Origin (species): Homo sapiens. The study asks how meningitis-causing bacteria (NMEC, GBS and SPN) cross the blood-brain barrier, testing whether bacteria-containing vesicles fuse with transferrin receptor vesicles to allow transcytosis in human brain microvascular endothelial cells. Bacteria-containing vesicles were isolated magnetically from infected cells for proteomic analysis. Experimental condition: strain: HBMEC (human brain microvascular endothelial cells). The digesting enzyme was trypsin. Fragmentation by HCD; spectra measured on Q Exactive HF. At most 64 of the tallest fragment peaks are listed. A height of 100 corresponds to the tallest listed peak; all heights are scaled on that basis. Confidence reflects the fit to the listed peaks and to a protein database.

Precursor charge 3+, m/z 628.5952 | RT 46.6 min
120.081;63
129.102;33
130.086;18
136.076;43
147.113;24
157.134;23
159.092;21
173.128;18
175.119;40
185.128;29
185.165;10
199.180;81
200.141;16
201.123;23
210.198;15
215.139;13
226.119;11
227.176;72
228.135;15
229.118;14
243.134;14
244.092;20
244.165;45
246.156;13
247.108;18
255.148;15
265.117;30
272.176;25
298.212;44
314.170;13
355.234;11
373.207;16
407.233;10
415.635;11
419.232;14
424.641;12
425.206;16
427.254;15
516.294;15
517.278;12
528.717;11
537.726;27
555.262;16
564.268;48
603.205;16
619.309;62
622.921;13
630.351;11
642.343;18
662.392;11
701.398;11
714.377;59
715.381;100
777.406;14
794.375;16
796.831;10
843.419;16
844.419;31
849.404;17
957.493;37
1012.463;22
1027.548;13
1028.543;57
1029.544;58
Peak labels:
ion	m/z
immonium F	120.081
y1-H2O+	129.102
y1-NH3+	130.086
immonium Y	136.076
y1+	147.113
a2+	265.117
y4+	419.232
y9-H2O++	528.717
y9++	537.726
parent-NH3+++	622.921
Best hit: EYTGFPDPYDELNTGK with a calcium ion in place of two protons (+37.947 Da) (unlocalised), weak, 40%
Precursor neutral mass: 1882.764 Da